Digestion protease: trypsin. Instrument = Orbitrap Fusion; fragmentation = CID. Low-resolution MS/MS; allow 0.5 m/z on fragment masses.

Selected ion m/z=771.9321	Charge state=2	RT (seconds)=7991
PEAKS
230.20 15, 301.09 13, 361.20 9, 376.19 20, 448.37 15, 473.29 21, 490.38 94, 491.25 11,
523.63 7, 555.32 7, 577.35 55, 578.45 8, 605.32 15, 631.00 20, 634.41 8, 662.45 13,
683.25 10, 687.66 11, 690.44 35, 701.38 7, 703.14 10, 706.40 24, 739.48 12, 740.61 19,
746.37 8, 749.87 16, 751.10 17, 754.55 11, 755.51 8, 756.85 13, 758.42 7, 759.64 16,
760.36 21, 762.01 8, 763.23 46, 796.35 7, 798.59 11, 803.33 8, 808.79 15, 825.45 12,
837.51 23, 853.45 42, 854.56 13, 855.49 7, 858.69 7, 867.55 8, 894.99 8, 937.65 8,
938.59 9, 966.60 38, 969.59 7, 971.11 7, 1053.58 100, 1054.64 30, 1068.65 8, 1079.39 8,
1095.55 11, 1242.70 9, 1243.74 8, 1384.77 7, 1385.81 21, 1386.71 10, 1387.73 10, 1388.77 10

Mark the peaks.
b1	301.09
y1	376.19
b2	448.37
y2-NH3	473.29
y2	490.38
y2 13C	491.25
b3	577.35
b3 13C	578.45
y3	605.32
a4	662.45
b4	690.44
y4	706.40
parent-H2O^2	763.23
b5	837.51
y5	853.45
y5 13C	854.56
b6	938.59
y6	966.60
b7	1053.58
b7 13C	1054.64
y7	1095.55
y8	1242.70
y8 13C	1243.74

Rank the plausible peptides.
{"[+229.1629]-AFEIFTDNK[+229.1629]": 0.99}

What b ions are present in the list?
b1, b2, b3, b4, b5, b6 and b7.

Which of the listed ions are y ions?
y1, y2, y3, y4, y5, y6, y7 and y8.

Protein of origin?
Ventricular zone-expressed PH domain-containing protein homolog 1 (VEPH1, Q14D04), residues 787 to 795.

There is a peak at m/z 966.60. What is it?
The ion y6 gives the peak at m/z 966.60; it corresponds to the last 6 residues (IFTDNK), charge 1+.